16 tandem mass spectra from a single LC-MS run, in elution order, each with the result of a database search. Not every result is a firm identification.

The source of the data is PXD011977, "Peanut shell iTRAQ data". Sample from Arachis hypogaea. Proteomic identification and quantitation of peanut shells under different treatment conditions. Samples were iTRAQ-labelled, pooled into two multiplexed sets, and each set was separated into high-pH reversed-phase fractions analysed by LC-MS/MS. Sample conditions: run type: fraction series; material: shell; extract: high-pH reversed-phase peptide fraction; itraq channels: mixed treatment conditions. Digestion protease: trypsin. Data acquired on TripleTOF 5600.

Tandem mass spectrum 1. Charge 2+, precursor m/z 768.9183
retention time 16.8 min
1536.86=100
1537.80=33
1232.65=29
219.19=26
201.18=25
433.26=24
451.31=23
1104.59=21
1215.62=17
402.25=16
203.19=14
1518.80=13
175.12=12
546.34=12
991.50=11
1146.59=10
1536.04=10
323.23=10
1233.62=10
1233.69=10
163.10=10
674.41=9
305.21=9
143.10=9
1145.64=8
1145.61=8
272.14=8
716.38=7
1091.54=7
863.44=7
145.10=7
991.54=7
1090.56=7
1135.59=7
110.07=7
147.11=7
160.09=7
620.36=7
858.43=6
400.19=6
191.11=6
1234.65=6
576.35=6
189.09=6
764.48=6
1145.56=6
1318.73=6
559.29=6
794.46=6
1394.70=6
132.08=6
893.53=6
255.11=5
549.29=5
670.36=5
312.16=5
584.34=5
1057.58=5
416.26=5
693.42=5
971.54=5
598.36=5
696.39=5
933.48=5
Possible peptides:
1. (+304.21)-QLQFQADINR 90%
Molecular formula: C60[13C]7H109N20[15N]O20; Precursor neutral mass: 1535.822 Da; Residues whose order the peaks leave open: Q5-D7, I8-N9
Assignments:
175.12: y1
402.25: y3
674.41: b3
716.38: y6
863.44: y7
991.50: y8
1104.59: y9
1135.59: b7

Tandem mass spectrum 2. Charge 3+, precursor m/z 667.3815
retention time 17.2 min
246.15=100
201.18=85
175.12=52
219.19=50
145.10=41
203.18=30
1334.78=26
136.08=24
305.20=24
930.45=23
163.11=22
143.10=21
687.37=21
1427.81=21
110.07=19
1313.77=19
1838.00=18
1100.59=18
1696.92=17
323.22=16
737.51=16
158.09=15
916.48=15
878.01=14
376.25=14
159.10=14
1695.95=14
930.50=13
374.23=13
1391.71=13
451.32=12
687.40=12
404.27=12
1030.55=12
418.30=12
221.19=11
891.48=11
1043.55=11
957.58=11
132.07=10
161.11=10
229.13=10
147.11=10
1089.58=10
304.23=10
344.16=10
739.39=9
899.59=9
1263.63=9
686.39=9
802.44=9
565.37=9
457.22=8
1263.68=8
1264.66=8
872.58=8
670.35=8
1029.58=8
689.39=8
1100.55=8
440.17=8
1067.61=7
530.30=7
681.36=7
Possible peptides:
1. (+304.21)-K(+304.21)YGLGADNVLDAR 99%
Molecular formula: C74[13C]14H146N24[15N]2O26; Source protein: FAD-binding PCMH-type domain-containing protein (Ahy_B03g062117, A0A444ZT41); Location: 195-207; Species: Arachis hypogaea; Precursor neutral mass: 1999.123 Da; Residues whose order the peaks leave open: G5-D7, V9-D11
Assignments:
136.08: imm. Y
158.09: y1-NH3
175.12: y1
229.13: y2-NH3
246.15: y2
344.16: y3-NH3
457.22: y9-NH3 2+
670.35: y6-NH3
687.37: y6
737.51: b1
872.58: a2
878.01: b11 2+
930.45: y9
957.58: b3
1043.55: y10
1100.55: y11
1263.63: y12
1313.77: b7
1427.81: b8

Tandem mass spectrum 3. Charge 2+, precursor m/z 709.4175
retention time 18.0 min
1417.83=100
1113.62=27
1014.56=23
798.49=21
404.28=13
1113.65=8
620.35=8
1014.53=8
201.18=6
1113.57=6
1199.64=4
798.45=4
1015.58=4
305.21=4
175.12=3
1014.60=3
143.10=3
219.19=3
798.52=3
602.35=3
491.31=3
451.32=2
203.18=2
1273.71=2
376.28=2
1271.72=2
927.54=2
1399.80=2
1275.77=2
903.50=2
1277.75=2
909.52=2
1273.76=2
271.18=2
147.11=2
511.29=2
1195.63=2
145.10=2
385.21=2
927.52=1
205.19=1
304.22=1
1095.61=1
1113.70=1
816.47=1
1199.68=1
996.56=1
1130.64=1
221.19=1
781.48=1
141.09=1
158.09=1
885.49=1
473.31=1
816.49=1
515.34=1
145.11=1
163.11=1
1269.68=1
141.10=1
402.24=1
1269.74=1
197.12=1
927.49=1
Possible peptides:
1. (+304.21)-VSEPVSINIR 99%
Molecular formula: C55[13C]7H108N17[15N]O19; Precursor neutral mass: 1416.820 Da; Residues whose order the peaks leave open: P4-V5
Assignments:
158.09: y1-NH3
175.12: y1
271.18: y2-NH3
305.21: cleaved tag
376.28: a1
402.24: y3
404.28: b1
473.31: b2-H2O
491.31: b2
515.34: y4
602.35: y5
620.35: b3
798.45: b5-H2O
798.49: y7
816.47: b5
885.49: b6-H2O
903.50: b6
909.52: y8-H2O
927.52: y8
996.56: y9-H2O
1014.56: y9
1113.62: b8-NH3
1130.64: b8
1417.83: prec

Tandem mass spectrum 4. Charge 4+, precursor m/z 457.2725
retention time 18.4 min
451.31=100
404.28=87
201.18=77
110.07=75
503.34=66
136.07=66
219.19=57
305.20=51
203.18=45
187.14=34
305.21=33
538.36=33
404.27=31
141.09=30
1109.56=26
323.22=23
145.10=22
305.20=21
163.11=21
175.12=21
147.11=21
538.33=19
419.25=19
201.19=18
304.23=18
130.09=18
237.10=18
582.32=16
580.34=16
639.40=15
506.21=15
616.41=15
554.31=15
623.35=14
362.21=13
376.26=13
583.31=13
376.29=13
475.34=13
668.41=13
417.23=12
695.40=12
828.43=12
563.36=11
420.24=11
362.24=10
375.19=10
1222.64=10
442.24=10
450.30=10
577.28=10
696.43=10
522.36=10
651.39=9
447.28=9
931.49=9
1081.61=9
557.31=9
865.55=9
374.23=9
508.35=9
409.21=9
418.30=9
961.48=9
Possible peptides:
1. (+304.21)-VVLTIDNQTSK(+304.21) 95%
Molecular formula: C66[13C]14H140N20[15N]2O25; Precursor neutral mass: 1825.061 Da; Residues whose order the peaks leave open: L3-Q8
Assignments:
305.21: cleaved tag
376.29: a1
404.28: b1
451.31: y1
503.34: b2
538.36: y2
639.40: y3

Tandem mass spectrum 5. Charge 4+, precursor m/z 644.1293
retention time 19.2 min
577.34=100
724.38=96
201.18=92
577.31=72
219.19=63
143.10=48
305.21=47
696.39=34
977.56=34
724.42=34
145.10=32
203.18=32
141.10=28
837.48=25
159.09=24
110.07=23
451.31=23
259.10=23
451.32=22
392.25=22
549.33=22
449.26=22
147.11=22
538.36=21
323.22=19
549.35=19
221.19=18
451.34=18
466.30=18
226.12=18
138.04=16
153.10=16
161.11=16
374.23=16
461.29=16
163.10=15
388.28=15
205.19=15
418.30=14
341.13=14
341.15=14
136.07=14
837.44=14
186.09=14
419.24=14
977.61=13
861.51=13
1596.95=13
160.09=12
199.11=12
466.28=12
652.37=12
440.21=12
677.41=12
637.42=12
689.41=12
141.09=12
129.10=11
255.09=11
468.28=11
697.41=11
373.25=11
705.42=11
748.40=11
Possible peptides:
1. (+304.21)-SGQFIVEVK(+304.21)PQDVSK(+304.21) 99%
Molecular formula: C95[13C]21H193N28[15N]3O33; Source protein: alpha,alpha-trehalose-phosphate synthase (UDP-forming) (Ahy_A03g015044, A0A445DZI3); Location: 745-759; Species: Arachis hypogaea; Precursor neutral mass: 2572.488 Da; Residues whose order the peaks leave open: G2-F4, V6-V8, P10-D12
Assignments:
392.25: b1
451.32: y1
538.36: y2
549.33: a3
637.42: y3
705.42: y7 2+
724.38: b4
837.48: b5
977.56: y6
1596.95: b9

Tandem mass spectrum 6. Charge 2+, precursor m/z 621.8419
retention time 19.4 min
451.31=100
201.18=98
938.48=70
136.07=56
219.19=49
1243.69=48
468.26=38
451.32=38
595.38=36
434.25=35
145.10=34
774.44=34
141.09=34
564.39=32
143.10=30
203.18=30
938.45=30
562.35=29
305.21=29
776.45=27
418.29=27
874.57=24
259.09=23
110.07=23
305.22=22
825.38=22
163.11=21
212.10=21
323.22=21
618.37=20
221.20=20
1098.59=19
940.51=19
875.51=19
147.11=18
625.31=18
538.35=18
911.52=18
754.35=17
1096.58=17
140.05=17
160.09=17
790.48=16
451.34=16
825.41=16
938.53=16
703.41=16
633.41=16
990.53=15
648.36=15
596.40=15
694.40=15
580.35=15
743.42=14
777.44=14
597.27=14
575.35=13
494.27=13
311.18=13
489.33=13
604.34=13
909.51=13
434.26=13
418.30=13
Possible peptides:
1. (+304.21)-IAEMGYVR 90%
Molecular formula: C48[13C]7H91N14[15N]O15S; Precursor neutral mass: 1241.669 Da; Residues whose order the peaks leave open: G5-R8
Assignments:
136.07: imm. Y
305.21: cleaved tag
489.33: b2
494.27: y4
618.37: b3
625.31: y5
754.35: y6
825.38: y7

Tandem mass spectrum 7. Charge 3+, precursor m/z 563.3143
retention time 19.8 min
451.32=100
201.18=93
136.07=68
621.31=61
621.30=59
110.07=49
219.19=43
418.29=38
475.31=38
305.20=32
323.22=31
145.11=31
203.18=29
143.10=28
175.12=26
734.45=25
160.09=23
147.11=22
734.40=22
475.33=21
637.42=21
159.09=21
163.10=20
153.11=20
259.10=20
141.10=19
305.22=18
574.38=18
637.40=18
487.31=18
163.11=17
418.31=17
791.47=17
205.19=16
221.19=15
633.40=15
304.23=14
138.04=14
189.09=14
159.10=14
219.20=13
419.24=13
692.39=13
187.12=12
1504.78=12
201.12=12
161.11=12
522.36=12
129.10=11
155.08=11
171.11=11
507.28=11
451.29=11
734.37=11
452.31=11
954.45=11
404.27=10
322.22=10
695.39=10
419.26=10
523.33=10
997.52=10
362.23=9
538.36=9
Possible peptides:
1. (+304.21)-NSDLYGPWK(+304.21) 85%
2. (+304.21)-NSDIYGPWK(+304.21) 15%
The sequence fits with Ile and with Leu.
Molecular formula: C64[13C]14H118N18[15N]2O21; Precursor neutral mass: 1686.921 Da; Residues whose order the peaks leave open: S2-D3
Assignments (top candidate):
136.07: imm. Y
159.09: imm. W
419.26: b1
451.32: y1
621.31: b3
637.40: y2
734.40: b4
734.45: y3
791.47: y4

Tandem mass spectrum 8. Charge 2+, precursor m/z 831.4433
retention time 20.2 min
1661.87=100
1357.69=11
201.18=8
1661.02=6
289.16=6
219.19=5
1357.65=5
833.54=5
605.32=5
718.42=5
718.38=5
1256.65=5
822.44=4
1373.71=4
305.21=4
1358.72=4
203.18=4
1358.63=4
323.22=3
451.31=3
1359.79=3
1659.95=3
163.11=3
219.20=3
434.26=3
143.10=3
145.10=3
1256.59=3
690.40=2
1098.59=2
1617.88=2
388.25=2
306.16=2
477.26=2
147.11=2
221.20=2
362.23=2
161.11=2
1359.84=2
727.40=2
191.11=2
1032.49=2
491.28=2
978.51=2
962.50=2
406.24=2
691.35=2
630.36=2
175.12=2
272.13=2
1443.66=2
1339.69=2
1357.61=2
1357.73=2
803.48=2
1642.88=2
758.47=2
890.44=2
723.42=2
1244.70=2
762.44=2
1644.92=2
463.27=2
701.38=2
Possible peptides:
1. (+304.21)-TGTYYAAVIENR 90%
Molecular formula: C67[13C]7H116N19[15N]O23; Source protein: type I protein arginine methyltransferase (Ahy_A04g020799, A0A445DIK1); Location: 178-189; Species: Arachis hypogaea; Precursor neutral mass: 1660.872 Da; Residues whose order the peaks leave open: G2-Y4, Y5-A7, V8-I9
Assignments:
175.12: y1
272.13: y2-NH3
289.16: y2
630.36: y5
727.40: b4
822.44: prec-H2O 2+
1244.70: b9
1256.65: y11
1373.71: b10

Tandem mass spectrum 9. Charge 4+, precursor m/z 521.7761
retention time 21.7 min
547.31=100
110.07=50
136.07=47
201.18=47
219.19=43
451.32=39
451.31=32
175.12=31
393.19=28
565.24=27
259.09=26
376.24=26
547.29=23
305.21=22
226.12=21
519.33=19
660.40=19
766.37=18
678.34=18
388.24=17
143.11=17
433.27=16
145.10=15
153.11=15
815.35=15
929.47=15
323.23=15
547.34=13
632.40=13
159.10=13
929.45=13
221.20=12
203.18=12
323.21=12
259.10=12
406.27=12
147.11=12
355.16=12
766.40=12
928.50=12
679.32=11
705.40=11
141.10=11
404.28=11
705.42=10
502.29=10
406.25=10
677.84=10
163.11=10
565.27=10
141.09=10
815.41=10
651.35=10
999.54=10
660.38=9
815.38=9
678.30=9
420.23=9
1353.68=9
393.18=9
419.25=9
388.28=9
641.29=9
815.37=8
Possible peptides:
1. (+304.21)-AGNIAPQEALHIGDSMR 99%
Molecular formula: C81[13C]7H146N27[15N]O28S; Source protein: Haloacid dehalogenase-like hydrolase domain-containing protein 3 (Ahy_A04g020648, A0A445DI91); Location: 185-201; Species: Arachis hypogaea; Precursor neutral mass: 2083.075 Da; Residues whose order the peaks leave open: P6-L10, H11-I12, G13-D14, S15-M16
Assignments:
110.07: imm. H
175.12: y1
305.21: cleaved tag
355.16: internal PQE
376.24: b1
393.19: y3
433.27: b2
519.33: a3
547.31: b3
565.24: y5
632.40: a4
660.40: b4
815.38: y7
1353.68: y12

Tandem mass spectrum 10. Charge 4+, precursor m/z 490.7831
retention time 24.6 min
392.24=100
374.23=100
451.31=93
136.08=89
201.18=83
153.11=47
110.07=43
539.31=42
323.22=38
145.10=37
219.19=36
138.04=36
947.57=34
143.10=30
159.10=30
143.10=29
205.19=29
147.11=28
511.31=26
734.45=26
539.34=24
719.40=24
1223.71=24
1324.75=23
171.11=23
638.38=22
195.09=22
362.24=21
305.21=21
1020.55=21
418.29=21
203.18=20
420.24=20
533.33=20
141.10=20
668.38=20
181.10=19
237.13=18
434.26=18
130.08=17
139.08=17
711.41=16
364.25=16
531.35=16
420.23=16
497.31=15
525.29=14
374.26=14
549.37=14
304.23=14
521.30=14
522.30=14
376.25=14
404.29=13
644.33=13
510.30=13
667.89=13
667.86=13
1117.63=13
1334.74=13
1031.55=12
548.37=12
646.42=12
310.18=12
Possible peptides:
1. (+304.21)-SFPTYLGRPWK(+304.21) 99%
Molecular formula: C80[13C]14H142N22[15N]2O21; Precursor neutral mass: 1959.103 Da; Residues whose order the peaks leave open: Y5-L6, G7-R8, P9-W10
Assignments:
136.08: imm. Y
305.21: cleaved tag
364.25: a1
392.24: b1
451.31: y1
511.31: a2
539.31: b2
711.41: y9 2+
734.45: y3
947.57: y5
1223.71: y7
1324.75: y8

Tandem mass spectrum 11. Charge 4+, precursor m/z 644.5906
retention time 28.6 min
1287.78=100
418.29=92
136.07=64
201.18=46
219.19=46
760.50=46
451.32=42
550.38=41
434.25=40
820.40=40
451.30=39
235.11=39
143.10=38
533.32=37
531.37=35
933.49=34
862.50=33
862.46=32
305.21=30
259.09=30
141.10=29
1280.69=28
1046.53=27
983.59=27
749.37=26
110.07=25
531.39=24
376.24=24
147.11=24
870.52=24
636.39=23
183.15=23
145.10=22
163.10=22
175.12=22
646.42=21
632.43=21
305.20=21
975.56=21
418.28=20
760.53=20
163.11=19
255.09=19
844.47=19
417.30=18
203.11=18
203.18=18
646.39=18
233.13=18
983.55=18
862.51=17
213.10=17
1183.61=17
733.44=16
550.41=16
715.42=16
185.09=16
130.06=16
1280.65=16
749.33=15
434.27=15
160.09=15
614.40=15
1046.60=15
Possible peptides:
1. (+304.21)-LITEADGYQPHLIAPEQGYR 90%
Molecular formula: C109[13C]7H179N30[15N]O35; Precursor neutral mass: 2574.333 Da; Residues whose order the peaks leave open: E4-Q9, H11-L12, P15-Y19
Assignments:
110.07: imm. H
136.07: imm. Y
175.12: y1
418.29: b1
531.39: b2
632.43: b3
749.37: y6
820.40: y7
933.49: y8
1183.61: y10
1280.69: y11

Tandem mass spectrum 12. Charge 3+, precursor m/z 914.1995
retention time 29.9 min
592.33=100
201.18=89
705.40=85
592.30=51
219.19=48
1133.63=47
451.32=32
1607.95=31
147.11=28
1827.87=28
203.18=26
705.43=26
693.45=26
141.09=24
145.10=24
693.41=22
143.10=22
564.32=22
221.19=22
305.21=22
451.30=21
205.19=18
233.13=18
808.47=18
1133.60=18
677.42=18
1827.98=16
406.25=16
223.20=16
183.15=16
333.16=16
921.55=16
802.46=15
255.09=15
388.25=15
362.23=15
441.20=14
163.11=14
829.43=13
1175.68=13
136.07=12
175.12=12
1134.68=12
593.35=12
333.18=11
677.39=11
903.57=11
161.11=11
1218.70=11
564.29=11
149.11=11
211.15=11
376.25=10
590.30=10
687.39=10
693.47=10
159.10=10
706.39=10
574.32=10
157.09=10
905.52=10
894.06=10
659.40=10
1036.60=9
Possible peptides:
1. (+304.21)-TGEIPIPYK(+304.21)PDIDLEK(+304.21) 99%
Molecular formula: C105[13C]21H206N27[15N]3O36; Precursor neutral mass: 2739.577 Da; Residues whose order the peaks leave open: G2-E3, I6-Y8, L14-E15
Assignments:
406.25: b1
441.20: internal PDID
451.32: y1
564.32: a3
574.32: b3-H2O
592.33: b3
687.39: b4-H2O
693.45: y3
705.40: b4
802.46: b5
808.47: y4
921.55: y5
1036.60: y6
1133.63: y7
1175.68: b8
1607.95: b9

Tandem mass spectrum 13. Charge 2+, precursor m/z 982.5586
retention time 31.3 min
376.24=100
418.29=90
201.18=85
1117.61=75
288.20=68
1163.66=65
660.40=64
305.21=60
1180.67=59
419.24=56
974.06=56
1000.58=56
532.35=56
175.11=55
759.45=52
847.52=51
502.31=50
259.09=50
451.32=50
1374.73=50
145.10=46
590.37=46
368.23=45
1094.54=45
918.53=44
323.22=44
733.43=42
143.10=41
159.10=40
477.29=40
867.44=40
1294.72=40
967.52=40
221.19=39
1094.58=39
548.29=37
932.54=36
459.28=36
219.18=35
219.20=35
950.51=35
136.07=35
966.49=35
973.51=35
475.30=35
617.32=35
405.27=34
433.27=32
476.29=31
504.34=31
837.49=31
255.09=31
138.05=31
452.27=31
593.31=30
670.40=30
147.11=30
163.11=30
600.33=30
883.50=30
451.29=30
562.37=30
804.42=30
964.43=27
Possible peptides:
1. (+304.21)-ATLSGISFVNPSTPIR 99%
Molecular formula: C81[13C]7H146N23[15N]O26; Precursor neutral mass: 1963.103 Da; Residues whose order the peaks leave open: S4-I6, S7-F8, P11-P14, I15-R16
Assignments:
288.20: y2
368.23: y3-NH3
376.24: b1
459.28: b2-H2O
477.29: b2
562.37: a3
590.37: b3
847.52: b6
883.50: y8
974.06: prec-NH3 2+
1117.61: y10
1180.67: b9
1294.72: b10
1374.73: y13

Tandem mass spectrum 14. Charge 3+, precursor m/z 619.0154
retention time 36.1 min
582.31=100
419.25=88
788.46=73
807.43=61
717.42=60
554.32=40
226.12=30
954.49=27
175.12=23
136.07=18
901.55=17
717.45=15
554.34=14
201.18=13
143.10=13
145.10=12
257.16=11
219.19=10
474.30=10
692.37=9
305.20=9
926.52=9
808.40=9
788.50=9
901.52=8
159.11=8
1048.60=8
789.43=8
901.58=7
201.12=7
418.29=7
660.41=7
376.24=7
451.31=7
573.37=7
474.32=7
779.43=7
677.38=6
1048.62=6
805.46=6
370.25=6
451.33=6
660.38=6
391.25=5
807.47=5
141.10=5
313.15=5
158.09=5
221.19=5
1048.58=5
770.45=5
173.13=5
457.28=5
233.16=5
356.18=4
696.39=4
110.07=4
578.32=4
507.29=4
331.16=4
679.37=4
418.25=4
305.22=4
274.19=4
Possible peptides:
1. (+304.21)-NYPQFLAGSVSLVR 99%
Molecular formula: C78[13C]7H135N22[15N]O23; Precursor neutral mass: 1854.024 Da; Residues whose order the peaks leave open: S11-L12
Assignments:
136.07: imm. Y
158.09: y1-NH3
173.13: internal SL-CO
175.12: y1
201.12: internal SL
226.12: internal PQ
257.16: y2-NH3
274.19: y2
331.16: internal GSVS
370.25: y3-NH3
419.25: b1
457.28: y4-NH3
474.30: y4
554.32: a2
573.37: y5
582.31: b2
660.41: y6
679.37: b3
717.42: y7
770.45: y8-H2O
779.43: a4
788.46: y8
789.43: b4-H2O
807.43: b4
901.55: y9
954.49: b5
1048.62: y10

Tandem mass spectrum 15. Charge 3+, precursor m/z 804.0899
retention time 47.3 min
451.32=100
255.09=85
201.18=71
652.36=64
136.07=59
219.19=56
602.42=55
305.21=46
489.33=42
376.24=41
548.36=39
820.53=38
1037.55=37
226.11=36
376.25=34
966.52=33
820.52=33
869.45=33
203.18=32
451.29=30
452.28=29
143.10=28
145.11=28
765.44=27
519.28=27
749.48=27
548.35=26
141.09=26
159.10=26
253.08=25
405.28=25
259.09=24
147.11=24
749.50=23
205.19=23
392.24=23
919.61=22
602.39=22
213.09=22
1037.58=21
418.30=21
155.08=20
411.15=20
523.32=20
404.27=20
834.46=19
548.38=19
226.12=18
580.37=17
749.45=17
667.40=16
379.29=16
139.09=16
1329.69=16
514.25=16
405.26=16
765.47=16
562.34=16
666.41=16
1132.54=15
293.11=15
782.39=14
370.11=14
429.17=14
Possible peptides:
1. (+304.21)-FAEISNAYEVLSDSEK(+304.21) 99%
Molecular formula: C93[13C]14H168N24[15N]2O36; Source protein: DnaJ protein ERDJ3B (Ahy_A06g027099, A0A445CMM2); Location: 69-84; Species: Arachis hypogaea; Precursor neutral mass: 2409.248 Da; Residues whose order the peaks leave open: S5-N6, Y8-E9, V10-L11, S12-D13
Assignments:
136.07: imm. Y
451.32: y1
452.28: b1
523.32: b2
562.34: y2-H2O
580.37: y2
652.36: b3
667.40: y3
765.44: b4
834.46: b5-H2O
869.45: y5
966.52: b6
1037.55: b7
1329.69: b9

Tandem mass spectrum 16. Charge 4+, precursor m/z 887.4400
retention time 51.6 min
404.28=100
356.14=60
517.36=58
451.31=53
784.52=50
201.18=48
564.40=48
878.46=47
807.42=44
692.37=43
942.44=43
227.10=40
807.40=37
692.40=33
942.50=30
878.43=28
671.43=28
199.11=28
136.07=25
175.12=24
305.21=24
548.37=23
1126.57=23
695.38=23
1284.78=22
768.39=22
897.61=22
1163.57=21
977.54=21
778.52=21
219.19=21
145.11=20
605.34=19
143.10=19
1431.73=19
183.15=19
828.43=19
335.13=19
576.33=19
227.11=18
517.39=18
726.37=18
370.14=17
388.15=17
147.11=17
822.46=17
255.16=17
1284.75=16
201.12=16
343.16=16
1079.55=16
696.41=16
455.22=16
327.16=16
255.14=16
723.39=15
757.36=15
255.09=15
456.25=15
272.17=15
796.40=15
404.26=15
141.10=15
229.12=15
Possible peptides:
1. (+304.21)-VGDFVDDGLNGSLETIDGGWVQATTPPQPTR 60%
Precursor neutral mass: 3545.731 Da
Assignments:
175.12: y1
305.21: cleaved tag
404.28: b1
576.33: b3
695.38: y6
723.39: b4
822.46: b5
1079.55: y10-NH3